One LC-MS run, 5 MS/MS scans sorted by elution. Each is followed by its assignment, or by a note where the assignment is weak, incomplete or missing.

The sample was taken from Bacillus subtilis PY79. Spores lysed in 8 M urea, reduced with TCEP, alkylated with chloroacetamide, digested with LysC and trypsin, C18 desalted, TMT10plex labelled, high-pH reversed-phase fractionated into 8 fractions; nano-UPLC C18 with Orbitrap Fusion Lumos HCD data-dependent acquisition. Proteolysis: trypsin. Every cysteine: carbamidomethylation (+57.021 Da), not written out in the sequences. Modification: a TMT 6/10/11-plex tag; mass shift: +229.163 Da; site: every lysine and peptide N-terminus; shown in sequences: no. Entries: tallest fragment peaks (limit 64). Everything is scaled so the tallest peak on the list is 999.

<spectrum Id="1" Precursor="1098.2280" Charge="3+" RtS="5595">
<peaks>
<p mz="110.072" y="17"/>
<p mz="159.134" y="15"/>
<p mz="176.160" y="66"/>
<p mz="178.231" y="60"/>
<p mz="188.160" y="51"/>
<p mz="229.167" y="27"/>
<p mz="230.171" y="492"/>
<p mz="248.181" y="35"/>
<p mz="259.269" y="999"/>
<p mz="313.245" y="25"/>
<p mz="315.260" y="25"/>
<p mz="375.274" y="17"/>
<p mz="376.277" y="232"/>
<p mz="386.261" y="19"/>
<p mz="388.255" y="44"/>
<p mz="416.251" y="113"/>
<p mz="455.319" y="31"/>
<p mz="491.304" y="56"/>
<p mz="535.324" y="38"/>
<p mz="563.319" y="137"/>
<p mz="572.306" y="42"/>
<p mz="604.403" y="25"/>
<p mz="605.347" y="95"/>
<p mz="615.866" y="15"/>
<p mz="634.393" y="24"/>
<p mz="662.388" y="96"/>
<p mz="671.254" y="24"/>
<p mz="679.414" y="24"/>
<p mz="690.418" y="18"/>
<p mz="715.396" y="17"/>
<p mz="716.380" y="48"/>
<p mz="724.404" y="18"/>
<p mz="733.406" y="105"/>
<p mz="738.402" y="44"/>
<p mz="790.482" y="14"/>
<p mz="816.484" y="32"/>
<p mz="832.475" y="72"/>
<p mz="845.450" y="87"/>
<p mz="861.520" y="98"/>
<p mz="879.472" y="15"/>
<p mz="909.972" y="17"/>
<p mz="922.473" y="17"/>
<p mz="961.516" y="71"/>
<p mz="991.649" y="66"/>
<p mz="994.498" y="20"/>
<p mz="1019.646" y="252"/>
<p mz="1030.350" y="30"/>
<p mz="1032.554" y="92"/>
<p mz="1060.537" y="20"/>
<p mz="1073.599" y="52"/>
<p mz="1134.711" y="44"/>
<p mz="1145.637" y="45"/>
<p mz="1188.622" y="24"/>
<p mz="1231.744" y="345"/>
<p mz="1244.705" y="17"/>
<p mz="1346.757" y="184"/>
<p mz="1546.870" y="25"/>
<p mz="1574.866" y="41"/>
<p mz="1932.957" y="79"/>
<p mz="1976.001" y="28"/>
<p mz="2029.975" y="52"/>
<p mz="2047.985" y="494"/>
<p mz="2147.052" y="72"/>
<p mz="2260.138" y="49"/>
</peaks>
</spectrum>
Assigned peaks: y1 +K (376.277), y2 +D (491.304), y3 +N (605.347), y4 +Q (733.406), y5 +V (832.475), y6 +E (961.516), y7 +A (1032.554), y8 +L (1145.637), y9 +V (1244.705), b1 +W (416.251), b2 +F (563.319), b3 +V (662.388), b4 +K (1019.646), b7 +PN[+0.9840]D (1346.757), b8(2+) +E (738.402), b9 +V (1574.866), b10(2+) +D (845.450), b11(2+) +E (909.972), y4-H2O (715.396), y4-NH3 (716.380), a1 (388.255), a2 (535.324), a3 (634.393), a4 (991.649), a9 (1546.870), int. KP (455.319), int. FVK (604.403), int. PN[+0.9840]DEVD (671.254), cleaved tag (230.171)
Leading candidate: WFVKPN[+0.9840]DEVDEDDVLAEVQNDK (firm)
Elemental formula: C138[13C]12H229N30[15N]3O49 | Precursor mass error: -4.1 ppm | Share of listed intensity explained: 47% | Order not fixed by the main ion series: P5-D7

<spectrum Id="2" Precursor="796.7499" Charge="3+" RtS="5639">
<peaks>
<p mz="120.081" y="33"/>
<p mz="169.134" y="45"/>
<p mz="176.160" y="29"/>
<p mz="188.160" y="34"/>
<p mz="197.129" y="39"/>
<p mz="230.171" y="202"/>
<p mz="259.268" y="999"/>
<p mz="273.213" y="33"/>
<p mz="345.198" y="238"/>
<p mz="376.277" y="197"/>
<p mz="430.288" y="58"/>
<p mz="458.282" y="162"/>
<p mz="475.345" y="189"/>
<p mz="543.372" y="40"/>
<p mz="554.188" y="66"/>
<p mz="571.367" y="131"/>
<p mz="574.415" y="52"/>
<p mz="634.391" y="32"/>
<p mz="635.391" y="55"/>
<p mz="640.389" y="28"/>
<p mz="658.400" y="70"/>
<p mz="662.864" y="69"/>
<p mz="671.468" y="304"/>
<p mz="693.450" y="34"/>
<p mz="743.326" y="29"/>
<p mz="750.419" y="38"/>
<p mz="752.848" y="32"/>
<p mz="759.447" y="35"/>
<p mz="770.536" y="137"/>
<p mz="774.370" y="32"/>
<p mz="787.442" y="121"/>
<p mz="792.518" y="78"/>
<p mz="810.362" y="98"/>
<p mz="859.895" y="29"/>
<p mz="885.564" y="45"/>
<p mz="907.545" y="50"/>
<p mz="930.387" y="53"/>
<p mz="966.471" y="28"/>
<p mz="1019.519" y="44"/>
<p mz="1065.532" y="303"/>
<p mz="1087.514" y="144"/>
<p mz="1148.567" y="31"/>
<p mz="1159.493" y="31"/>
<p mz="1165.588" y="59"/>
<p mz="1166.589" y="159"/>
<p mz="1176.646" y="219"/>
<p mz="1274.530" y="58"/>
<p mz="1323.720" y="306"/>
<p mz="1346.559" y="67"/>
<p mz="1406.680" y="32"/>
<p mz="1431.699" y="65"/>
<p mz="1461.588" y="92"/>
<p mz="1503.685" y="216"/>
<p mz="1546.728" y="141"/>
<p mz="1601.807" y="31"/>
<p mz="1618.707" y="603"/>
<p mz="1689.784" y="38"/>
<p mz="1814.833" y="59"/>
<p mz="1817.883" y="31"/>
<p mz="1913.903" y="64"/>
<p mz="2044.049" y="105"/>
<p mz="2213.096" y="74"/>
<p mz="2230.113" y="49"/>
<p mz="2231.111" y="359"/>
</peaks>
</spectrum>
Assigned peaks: y1 +K (376.277), y2 +V (475.345), y3 +V (574.415), y4 +P (671.468), y5 +V (770.536), y6 +D (885.564), y9 +PGD[+21.9819] (1176.646), y10 +F (1323.720), y12 +YD (1601.807), y14 +SE (1817.883), y16 +LL (2044.049), b1 +D (345.198), b2 +L (458.282), b3 +L (571.367), b4 +S (658.400), b5 +E (787.442), b7 +YD (1065.532), b11 (1503.685), b12 +D (1618.707), b14 +VP (1814.833), b15 +V (1913.903), b4-H2O (640.389), a2 (430.288), a3 (543.372), a5 (759.447), int. VP-CO (169.134), int. VP (197.129), imm(F) (120.081), cleaved tag (230.171)
Leading candidate: DLLSEYDFPGDDVPVVK, carrying a sodium ion in place of a proton (+21.982 Da) at an undetermined site (good)

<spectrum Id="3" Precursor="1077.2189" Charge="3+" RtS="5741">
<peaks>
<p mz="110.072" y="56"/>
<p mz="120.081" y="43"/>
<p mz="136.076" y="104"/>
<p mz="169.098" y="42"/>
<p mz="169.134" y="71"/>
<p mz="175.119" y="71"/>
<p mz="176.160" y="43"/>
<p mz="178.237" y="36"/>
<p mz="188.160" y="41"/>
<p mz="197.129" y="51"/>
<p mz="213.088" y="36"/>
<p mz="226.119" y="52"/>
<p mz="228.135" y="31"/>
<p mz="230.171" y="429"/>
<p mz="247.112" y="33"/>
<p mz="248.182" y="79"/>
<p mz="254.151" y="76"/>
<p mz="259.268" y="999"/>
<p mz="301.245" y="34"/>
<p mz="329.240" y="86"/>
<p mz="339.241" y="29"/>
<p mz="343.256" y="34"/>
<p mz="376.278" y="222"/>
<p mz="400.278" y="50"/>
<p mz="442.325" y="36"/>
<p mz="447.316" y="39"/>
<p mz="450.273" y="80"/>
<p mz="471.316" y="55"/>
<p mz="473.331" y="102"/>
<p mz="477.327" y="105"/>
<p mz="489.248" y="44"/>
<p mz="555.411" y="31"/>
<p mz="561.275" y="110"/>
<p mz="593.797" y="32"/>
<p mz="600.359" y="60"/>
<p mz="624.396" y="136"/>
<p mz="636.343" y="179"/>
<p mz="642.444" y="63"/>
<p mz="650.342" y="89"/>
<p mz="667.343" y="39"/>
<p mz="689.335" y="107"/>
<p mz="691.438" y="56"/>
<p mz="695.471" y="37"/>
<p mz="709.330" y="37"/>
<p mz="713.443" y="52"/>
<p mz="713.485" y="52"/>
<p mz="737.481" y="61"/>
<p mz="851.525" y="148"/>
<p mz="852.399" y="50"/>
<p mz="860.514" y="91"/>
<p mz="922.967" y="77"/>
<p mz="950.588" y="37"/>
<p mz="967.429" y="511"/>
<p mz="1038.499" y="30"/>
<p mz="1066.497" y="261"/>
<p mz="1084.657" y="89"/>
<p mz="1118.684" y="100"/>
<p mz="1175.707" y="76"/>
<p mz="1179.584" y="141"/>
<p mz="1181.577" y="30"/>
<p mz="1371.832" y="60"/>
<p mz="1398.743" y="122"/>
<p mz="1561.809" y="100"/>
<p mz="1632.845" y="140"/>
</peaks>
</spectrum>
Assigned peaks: y1 +K (376.278), y2 +T (477.327), y3 +F (624.396), y4 +L (737.481), y5 +N (851.525), y6 +V (950.588), y8 +PA (1118.684), y9 +G (1175.707), y11 +PV (1371.832), b3 +SEN[+0.9840] (561.275), b4 +Q (689.335), b5 +Y (852.399), b6 +D (967.429), b7 +V (1066.497), b8 +I (1179.584), a7 (1038.499), int. GPA (226.119), int. PVG (254.151), imm(F) (120.081), imm(Y) (136.076), cleaved tag (230.171)
Leading candidate: SEN[+0.9840]QYDVIM[+15.9949]VDSTEPVGPAVNLFTK at M+1 (good)
Elemental formula: C137[13C]8H228N30[15N]2O48S | Share of listed intensity explained: 45% | Order not fixed by the main ion series: S1-N3, M9-E14, P15-V16, P18-A19

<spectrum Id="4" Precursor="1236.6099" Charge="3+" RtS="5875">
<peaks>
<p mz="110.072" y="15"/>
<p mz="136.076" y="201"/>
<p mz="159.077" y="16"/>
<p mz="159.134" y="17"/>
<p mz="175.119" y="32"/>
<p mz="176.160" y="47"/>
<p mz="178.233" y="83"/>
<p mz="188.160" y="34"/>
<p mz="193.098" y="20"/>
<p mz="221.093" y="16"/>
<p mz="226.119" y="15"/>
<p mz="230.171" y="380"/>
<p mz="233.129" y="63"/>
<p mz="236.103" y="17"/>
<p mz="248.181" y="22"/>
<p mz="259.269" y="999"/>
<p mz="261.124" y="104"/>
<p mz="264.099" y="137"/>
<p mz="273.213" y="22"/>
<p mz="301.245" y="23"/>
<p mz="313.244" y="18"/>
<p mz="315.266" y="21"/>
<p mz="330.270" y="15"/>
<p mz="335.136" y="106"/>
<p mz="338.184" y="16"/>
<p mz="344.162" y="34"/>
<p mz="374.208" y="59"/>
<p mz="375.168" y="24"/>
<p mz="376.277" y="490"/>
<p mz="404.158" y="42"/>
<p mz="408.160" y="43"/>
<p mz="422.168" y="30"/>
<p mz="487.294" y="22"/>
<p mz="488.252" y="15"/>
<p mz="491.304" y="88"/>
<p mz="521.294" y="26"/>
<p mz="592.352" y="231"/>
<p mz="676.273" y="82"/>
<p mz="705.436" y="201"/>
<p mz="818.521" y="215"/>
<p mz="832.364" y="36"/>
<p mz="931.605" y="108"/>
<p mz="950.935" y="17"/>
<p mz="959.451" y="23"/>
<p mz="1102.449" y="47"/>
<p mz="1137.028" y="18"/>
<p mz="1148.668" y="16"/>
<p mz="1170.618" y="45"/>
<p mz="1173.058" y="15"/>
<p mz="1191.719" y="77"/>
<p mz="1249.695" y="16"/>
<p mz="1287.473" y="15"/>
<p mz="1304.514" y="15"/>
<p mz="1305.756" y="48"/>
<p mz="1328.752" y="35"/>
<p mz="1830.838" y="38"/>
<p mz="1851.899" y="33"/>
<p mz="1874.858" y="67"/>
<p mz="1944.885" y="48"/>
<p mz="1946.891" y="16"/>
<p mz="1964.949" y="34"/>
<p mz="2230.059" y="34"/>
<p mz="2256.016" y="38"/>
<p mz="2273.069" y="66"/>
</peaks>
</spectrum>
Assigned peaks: none
Leading candidate: no peptide assigned

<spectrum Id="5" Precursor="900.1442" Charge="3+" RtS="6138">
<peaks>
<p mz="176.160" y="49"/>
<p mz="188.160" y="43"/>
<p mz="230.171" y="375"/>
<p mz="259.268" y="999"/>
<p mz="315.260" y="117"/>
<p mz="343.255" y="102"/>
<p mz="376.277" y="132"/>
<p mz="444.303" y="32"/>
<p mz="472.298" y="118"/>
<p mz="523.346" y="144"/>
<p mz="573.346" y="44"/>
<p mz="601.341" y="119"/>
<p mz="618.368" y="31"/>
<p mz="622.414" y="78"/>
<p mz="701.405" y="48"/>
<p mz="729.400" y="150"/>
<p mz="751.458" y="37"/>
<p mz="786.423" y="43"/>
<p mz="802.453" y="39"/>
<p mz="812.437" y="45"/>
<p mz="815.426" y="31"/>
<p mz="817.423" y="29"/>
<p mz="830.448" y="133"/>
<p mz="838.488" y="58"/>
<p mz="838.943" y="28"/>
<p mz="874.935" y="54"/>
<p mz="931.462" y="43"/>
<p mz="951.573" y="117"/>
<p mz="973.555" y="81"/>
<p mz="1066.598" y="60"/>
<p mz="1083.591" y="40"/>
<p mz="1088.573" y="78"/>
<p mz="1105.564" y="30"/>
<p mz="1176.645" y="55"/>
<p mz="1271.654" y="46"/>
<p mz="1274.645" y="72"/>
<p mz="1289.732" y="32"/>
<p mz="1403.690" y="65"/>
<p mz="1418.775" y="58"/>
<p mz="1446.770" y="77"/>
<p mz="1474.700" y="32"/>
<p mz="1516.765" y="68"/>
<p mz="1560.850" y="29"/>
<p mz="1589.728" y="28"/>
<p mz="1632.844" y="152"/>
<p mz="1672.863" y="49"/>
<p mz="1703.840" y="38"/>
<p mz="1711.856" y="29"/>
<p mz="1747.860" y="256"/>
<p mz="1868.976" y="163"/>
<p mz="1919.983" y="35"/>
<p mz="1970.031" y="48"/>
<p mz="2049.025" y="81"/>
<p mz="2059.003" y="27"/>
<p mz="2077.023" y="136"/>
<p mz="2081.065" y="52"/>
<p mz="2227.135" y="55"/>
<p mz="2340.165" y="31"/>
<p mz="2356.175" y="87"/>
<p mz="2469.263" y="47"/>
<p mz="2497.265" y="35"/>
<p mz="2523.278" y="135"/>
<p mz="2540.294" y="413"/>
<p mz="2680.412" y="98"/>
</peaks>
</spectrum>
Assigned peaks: y1 +K (376.277), y2 +F (523.346), y3 +V (622.414), y4 +E (751.458), y5 +S (838.488), y6 +L (951.573), y7 +D (1066.598), y10 +E[+21.9819]AD (1403.690), y11 +L (1516.765), y13 +GV (1672.863), y15 +PV (1868.976), y16 +T (1970.031), y18 +EQ (2227.135), y19 +E (2356.175), b1 +I (343.255), b2 +E (472.298), b3 +E (601.341), b4 +Q (729.400), b5 +T (830.448), b8 +PVG (1083.591), b11 +VLE[+21.9819] (1446.770), b13 +AD (1632.844), b14 +D (1747.860), b17 +LSE (2077.023), y17-NH3 (2081.065), y18-NH3(2+) (1105.564), b5-H2O (812.437), b17-H2O (2059.003), a1 (315.260), a2 (444.303), a3 (573.346), a4 (701.405), a5 (802.453), a11 (1418.775), a17 (2049.025), cleaved tag (230.171)
Leading candidate: IEEQTPVGVLEADDLSEVFK plus a sodium ion in place of a proton (+21.982 Da), site not determined (good)